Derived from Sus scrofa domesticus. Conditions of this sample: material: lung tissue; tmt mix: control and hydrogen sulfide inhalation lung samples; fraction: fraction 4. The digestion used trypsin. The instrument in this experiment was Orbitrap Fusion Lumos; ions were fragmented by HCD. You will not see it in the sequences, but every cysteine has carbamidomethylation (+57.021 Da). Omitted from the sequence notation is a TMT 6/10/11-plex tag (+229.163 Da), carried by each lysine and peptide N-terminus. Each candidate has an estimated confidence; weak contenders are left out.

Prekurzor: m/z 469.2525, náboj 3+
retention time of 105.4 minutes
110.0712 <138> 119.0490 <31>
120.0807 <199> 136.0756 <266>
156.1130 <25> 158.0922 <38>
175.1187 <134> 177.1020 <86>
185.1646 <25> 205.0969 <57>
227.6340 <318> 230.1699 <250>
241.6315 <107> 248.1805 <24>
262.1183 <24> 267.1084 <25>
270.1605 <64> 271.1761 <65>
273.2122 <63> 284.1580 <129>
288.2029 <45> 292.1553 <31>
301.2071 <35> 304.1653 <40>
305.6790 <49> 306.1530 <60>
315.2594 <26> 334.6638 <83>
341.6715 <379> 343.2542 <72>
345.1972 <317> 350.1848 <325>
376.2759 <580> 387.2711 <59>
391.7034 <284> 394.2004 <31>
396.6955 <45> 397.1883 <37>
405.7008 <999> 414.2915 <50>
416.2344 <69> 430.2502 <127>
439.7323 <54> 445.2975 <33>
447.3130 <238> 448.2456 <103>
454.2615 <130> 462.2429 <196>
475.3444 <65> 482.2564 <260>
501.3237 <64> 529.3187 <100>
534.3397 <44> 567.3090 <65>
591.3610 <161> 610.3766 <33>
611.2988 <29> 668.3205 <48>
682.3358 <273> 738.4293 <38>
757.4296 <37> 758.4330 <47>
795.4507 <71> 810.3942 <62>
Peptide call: DHEGFGFVLR
How sure: 0.99
Modified residues: only the fixed ones
Monoisotopic mass: 1404.7353 Da
Precursor error: +0.3 ppm
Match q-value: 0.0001
Order not fixed by the main ion series: none
Peak labels: 345.1972: b1+ | 482.2564: b2+ | 230.1699: intact tag | 120.0807: F immonium | 591.3610: y5+ | 110.0712: H immonium | 175.1187: y1+ | 454.2615: a2+ | 241.6315: b2++ | 334.6638: b4++ | 795.4507: y7+ | 271.1761: y2-NH3+ | 306.1530: b3++ | 387.2711: y3+ | 668.3205: b4+ | 288.2029: y2+ | 534.3397: y4+ | 304.1653: internal-GFV | 738.4293: y6+ | 158.0922: y1-NH3+ | 611.2988: b3+ | 262.1183: internal-GFG
Likely co-fragmented peptide: AEHDQLLLNYAK, 4+, precursor 469.02. Ions: 376.2759: y1+ | 430.2502: b2+ | 447.3130: y2+ | 567.3090: b3+ | 610.3766: y3+ | 682.3358: b4+ | 810.3942: b5+